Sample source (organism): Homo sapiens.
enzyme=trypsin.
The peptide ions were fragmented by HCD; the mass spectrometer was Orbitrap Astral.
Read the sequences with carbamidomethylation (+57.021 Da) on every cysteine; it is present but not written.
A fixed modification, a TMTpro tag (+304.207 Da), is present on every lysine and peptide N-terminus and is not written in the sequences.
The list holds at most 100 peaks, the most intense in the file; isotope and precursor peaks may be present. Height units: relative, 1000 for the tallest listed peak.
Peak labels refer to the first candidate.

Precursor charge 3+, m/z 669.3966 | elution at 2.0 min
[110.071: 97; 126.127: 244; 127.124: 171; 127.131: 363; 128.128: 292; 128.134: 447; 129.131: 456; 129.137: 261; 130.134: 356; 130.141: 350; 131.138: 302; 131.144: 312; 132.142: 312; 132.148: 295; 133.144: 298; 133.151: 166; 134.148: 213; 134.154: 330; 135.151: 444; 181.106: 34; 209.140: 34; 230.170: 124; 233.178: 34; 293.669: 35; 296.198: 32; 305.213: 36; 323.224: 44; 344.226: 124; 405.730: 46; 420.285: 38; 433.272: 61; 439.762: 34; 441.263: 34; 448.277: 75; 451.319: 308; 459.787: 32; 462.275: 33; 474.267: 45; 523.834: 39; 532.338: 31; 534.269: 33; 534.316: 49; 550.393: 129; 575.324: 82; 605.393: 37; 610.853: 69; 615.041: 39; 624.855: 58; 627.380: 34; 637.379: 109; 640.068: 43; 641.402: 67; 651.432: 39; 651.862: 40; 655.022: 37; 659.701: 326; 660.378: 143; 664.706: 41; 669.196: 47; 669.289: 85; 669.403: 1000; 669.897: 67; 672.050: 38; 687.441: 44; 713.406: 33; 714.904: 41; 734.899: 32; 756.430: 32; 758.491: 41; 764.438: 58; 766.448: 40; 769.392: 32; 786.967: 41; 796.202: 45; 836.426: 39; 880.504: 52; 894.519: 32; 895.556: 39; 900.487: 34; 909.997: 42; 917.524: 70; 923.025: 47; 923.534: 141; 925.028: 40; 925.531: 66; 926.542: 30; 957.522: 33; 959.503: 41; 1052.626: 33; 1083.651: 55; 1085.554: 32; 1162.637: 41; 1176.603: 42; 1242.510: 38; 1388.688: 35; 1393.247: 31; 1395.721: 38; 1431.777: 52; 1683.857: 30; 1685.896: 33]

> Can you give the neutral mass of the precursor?
Computed: 2005.168 Da. Method: (m/z − 1.00728) × 3.

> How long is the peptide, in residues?
Residue count: 12.

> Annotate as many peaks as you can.
110.07 (imm H); 126.13 (tag reporter); 127.12 (tag reporter); 127.13 (tag reporter); 128.13 (tag reporter); 128.13 (tag reporter); 129.13 (tag reporter); 129.14 (tag reporter); 130.13 (tag reporter); 130.14 (tag reporter); 131.14 (tag reporter); 131.14 (tag reporter); 132.14 (tag reporter); 132.15 (tag reporter); 133.14 (tag reporter); 133.15 (tag reporter); 134.15 (tag reporter); 134.15 (tag reporter); 135.15 (tag reporter); 305.21 (tag ion); 344.23 (y3++); 405.73 (b4++); 451.32 (y1); 462.28 (b5++); 534.27 (PEVAH internal); 550.39 (y2); 575.32 (b7++); 624.86 (b8++); 651.86 (b9-NH3++); 660.38 (b9++); 669.40 (precursor+++); 687.44 (y3); 713.41 (b3); 758.49 (y4); 764.44 (y11-H2O++); 923.53 (b5); 1083.65 (y7)

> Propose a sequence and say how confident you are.
1) RDHPLPEVAHVK, probability 0.99

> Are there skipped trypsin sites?
1; cleavage was missed after R1.

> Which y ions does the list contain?
y1, y2, y3, y4 and y7.

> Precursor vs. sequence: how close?
The mass error is -1.9 ppm, as the calculated m/z is 669.3979.